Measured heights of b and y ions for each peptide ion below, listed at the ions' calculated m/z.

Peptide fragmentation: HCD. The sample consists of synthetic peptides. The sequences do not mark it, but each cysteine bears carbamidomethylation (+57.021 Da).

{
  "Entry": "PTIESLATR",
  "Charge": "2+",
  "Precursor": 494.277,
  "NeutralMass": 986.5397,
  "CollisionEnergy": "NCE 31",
  "msms": [[175.119,29.0,"y1"],[199.108,67.0,"b2"],[276.167,4.0,"y2"],[312.192,9.0,"b3"],[347.204,13.0,"y3"],[395.227,3.0,"y7++"],[441.234,12.0,"b4"],[445.751,2.0,"y8++"],[460.288,12.0,"y4"],[528.266,3.0,"b5"],[547.320,56.0,"y5"],[676.362,87.0,"y6"],[789.446,100.0,"y7"],[890.494,75.0,"y8"]]
}

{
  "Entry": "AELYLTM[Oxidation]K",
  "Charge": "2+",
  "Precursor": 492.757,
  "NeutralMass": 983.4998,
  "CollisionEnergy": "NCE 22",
  "msms": [[147.113,2.0,"y1"],[201.087,83.0,"b2"],[294.148,3.0,"y2"],[314.171,29.0,"b3"],[336.175,1.0,"y5++"],[392.717,30.0,"y6++"],[395.196,20.0,"y3"],[457.239,4.0,"y7++"],[477.234,7.0,"b4"],[508.280,34.0,"y4"],[590.318,4.0,"b5"],[671.343,71.0,"y5"],[784.427,100.0,"y6"],[913.470,3.0,"y7"]]
}

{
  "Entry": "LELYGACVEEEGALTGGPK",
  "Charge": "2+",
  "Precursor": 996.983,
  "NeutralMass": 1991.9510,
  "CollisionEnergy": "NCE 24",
  "msms": [[243.134,81.0,"b2"],[244.166,8.0,"y2"],[301.187,9.0,"y3"],[356.218,84.0,"b3"],[358.208,25.0,"y4"],[459.256,30.0,"y5"],[519.281,18.0,"b4"],[572.340,19.0,"y6"],[576.303,10.0,"b5"],[643.377,8.0,"y7"],[647.340,35.0,"b6"],[673.816,6.0,"y13++"],[700.399,46.0,"y8"],[737.846,4.0,"y15++"],[807.371,18.0,"b7"],[819.377,69.0,"y16++"],[829.441,32.0,"y9"],[875.919,62.0,"y17++"],[906.439,21.0,"b8"],[940.441,6.0,"y18++"],[958.484,47.0,"y10"],[1035.482,9.0,"b9"],[1087.527,100.0,"y11"],[1164.524,6.0,"b10"],[1186.595,50.0,"y12"],[1293.567,8.0,"b11"],[1346.626,85.0,"y13"],[1350.588,1.0,"b12"],[1417.663,32.0,"y14"],[1421.625,4.0,"b13"],[1474.684,94.0,"y15"],[1534.709,3.0,"b14"],[1635.757,2.0,"b15"],[1637.748,21.0,"y16"],[1750.832,5.0,"y17"]]
}

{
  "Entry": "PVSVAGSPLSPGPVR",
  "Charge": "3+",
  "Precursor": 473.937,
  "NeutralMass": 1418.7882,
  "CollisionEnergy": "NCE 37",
  "msms": [[137.597,3.7,"y2++"],[175.119,100.0,"y1"],[186.124,9.3,"y3++"],[197.128,92.6,"b2"],[263.161,48.1,"y5++"],[274.187,5.6,"y2"],[284.160,40.7,"b3"],[371.240,61.1,"y3"],[383.229,11.1,"b4"],[428.262,79.6,"y4"],[525.314,40.7,"y5"],[612.346,50.0,"y6"],[725.430,18.5,"y7"],[822.483,35.2,"y8"],[966.537,14.8,"y10"],[1037.574,18.5,"y11"]]
}

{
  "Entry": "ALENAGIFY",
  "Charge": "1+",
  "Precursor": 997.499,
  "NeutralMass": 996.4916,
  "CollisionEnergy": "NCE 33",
  "msms": [[182.081,3.4,"y1"],[185.128,49.1,"b2"],[314.171,23.7,"b3"],[329.150,59.3,"y2"],[428.214,49.1,"b4"],[442.234,13.6,"y3"],[499.255,79.6,"y4"],[556.273,100.0,"b6"],[669.357,28.8,"b7"],[816.425,6.8,"b8"]]
}

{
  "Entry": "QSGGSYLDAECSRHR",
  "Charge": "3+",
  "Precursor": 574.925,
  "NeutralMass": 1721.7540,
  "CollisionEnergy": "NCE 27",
  "msms": [[175.119,10.0,"y1"],[216.098,8.0,"b2"],[312.178,3.0,"y2"],[358.174,5.0,"y5++"],[422.696,3.0,"y6++"],[458.214,48.0,"y7++"],[515.728,65.0,"y8++"],[572.270,100.0,"y9++"],[653.802,85.0,"y10++"],[697.318,41.0,"y11++"],[725.828,18.0,"y12++"],[754.339,75.0,"y13++"],[797.855,37.0,"y14++"]]
}

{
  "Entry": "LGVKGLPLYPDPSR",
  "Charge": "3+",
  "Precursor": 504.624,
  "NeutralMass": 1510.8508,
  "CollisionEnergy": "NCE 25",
  "msms": [[175.119,1.0,"y1"],[286.145,67.0,"y5++"],[333.221,20.0,"b7++"],[359.204,51.0,"y3"],[367.677,13.0,"y6++"],[389.763,3.0,"b8++"],[471.295,2.0,"b9++"],[474.231,8.0,"y4"],[568.382,12.0,"b6"],[571.283,100.0,"y5"],[665.434,3.0,"b7"],[734.347,9.0,"y6"],[778.519,76.0,"b8"],[941.582,22.0,"b9"]]
}

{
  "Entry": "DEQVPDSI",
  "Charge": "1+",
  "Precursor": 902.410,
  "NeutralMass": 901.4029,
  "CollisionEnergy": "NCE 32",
  "msms": [[132.102,2.0,"y1"],[219.134,14.0,"y2"],[245.077,38.0,"b2"],[334.161,7.0,"y3"],[373.135,84.0,"b3"],[431.214,100.0,"y4"],[472.204,12.0,"b4"],[530.282,8.0,"y5"]]
}

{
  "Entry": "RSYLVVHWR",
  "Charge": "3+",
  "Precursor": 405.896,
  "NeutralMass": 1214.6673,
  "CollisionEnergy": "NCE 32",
  "msms": [[175.119,27.0,"y1"],[244.140,4.0,"b2"],[249.632,44.0,"y3++"],[299.166,9.0,"y4++"],[348.701,2.0,"y5++"],[361.198,50.0,"y2"],[407.204,61.0,"b3"],[498.257,89.0,"y3"],[520.288,100.0,"b4"],[521.285,26.0,"b8++"],[597.326,61.0,"y4"],[619.356,57.0,"b5"],[696.394,16.0,"y5"],[718.425,13.0,"b6"],[809.478,1.0,"y6"]]
}

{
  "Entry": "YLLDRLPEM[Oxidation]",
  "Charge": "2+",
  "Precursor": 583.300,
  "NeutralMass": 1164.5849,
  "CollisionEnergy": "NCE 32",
  "msms": [[166.053,24.0,"y1"],[277.155,41.0,"b2"],[295.096,3.0,"y2"],[390.239,1.0,"b3"],[392.149,29.0,"y3"],[445.226,2.0,"y7++"],[505.233,3.0,"y4"],[661.367,20.0,"b5"],[774.451,13.0,"b6"],[776.361,33.0,"y6"],[889.445,100.0,"y7"],[1000.546,11.0,"b8"],[1002.529,12.0,"y8"]]
}

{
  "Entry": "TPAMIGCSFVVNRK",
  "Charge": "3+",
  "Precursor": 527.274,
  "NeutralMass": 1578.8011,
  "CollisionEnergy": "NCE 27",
  "msms": [[147.113,17.7,"y1"],[199.108,23.5,"b2"],[270.145,11.8,"b3"],[308.200,5.9,"y5++"],[381.735,5.9,"y6++"],[401.185,5.9,"b4"],[417.257,17.7,"y3"],[425.251,5.9,"y7++"],[505.266,23.5,"y8++"],[514.269,5.9,"b5"],[516.325,58.8,"y4"],[533.777,47.1,"y9++"],[590.319,52.9,"y10++"],[615.394,41.2,"y5"],[655.839,64.7,"y11++"],[691.358,100.0,"y12++"],[739.884,23.5,"y13++"],[762.462,11.8,"y6"],[818.354,11.8,"b8"],[849.494,11.8,"y7"],[965.422,5.9,"b9"],[1066.546,5.9,"y9"]]
}

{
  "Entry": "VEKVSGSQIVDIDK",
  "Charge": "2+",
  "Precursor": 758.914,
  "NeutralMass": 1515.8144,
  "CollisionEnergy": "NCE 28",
  "msms": [[147.113,13.1,"y1"],[229.118,14.8,"b2"],[262.140,22.9,"y2"],[357.213,27.9,"b3"],[375.224,18.0,"y3"],[456.282,59.0,"b4"],[490.251,24.6,"y4"],[543.314,13.1,"b5"],[571.806,3.3,"b11++"],[589.319,16.4,"y5"],[600.335,3.3,"b6"],[644.859,96.7,"y12++"],[702.403,6.6,"y6"],[709.380,21.3,"y13++"],[815.426,3.3,"b8"],[830.462,4.9,"y7"],[917.494,8.2,"y8"],[928.510,6.6,"b9"],[974.515,26.2,"y9"],[1027.578,8.2,"b10"],[1061.547,100.0,"y10"],[1142.605,14.8,"b11"],[1160.616,50.8,"y11"],[1255.689,4.9,"b12"],[1288.711,9.8,"y12"],[1370.716,4.9,"b13"]]
}

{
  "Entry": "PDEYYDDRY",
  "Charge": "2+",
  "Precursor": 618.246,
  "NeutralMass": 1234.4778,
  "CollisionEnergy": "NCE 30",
  "msms": [[182.081,2.0,"y1"],[213.087,88.0,"b2"],[338.182,28.0,"y2"],[342.130,80.0,"b3"],[453.209,65.0,"y3"],[505.193,21.0,"b4"],[527.709,6.0,"b8++"],[568.236,42.0,"y4"],[668.256,3.0,"b5"],[731.299,84.0,"y5"],[783.283,8.0,"b6"],[894.363,71.0,"y6"],[1023.405,73.0,"y7"],[1138.432,100.0,"y8"]]
}

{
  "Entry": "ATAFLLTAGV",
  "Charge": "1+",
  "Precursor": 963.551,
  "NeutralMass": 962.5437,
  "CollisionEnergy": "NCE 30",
  "msms": [[118.086,8.0,"y1"],[173.092,26.0,"b2"],[175.108,17.0,"y2"],[244.129,33.0,"b3"],[246.145,16.0,"y3"],[347.193,16.0,"y4"],[391.198,86.0,"b4"],[460.277,25.0,"y5"],[504.282,100.0,"b5"],[617.366,32.0,"b6"],[718.413,15.0,"b7"],[789.451,10.0,"b8"]]
}